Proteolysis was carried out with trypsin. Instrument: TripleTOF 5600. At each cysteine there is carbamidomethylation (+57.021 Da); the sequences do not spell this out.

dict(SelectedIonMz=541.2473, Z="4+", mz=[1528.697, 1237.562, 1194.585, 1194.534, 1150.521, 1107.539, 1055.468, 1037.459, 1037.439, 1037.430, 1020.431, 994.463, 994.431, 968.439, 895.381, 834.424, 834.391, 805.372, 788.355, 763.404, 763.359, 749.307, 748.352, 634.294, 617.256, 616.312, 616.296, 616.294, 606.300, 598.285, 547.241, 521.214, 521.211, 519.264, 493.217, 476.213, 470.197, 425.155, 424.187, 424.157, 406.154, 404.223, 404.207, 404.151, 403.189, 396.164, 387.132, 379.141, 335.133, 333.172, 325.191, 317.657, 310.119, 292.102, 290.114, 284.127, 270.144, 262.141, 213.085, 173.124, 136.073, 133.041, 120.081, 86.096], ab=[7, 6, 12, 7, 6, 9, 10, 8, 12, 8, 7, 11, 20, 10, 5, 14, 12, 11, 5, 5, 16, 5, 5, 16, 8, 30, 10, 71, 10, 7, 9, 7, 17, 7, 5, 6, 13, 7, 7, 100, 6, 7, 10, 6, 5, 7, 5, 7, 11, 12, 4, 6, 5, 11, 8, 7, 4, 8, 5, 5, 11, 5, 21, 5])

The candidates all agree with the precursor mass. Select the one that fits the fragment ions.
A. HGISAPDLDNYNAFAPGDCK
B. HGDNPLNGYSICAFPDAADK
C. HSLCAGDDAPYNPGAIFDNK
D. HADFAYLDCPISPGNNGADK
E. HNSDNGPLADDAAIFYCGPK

B, peptide HGDNPLNGYSICAFPDAADK. The number of matched b and y ions is 0 for A, 19 for B, 0 for C, 2 for D and 0 for E.

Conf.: 0.99
Peak assignments: 424.157: b4; 616.294: y6; 120.081: immonium F; 994.431: y9; 521.211: b5; 634.294: b6; 763.359: y7; 1037.439: b10-H2O; 333.172: y3; 834.391: y8; 335.133: internal-NGY; 292.102: b3-H2O; 805.372: b8; 404.207: y4; 606.300: a6; 968.439: b9; 1055.468: b10; 262.141: y2; 617.256: b6-NH3; 1528.697: y14; 598.285: y6-H2O; 284.127: internal-PDA; 396.164: a4; 1194.534: y11; 379.141: internal-CAF; 406.154: b4-H2O; 317.657: b6^2; 1150.521: b11-H2O; 748.352: b7; 310.119: b3; 86.096: immonium L/I; 403.189: b8^2; 493.217: a5; 325.191: internal-NPL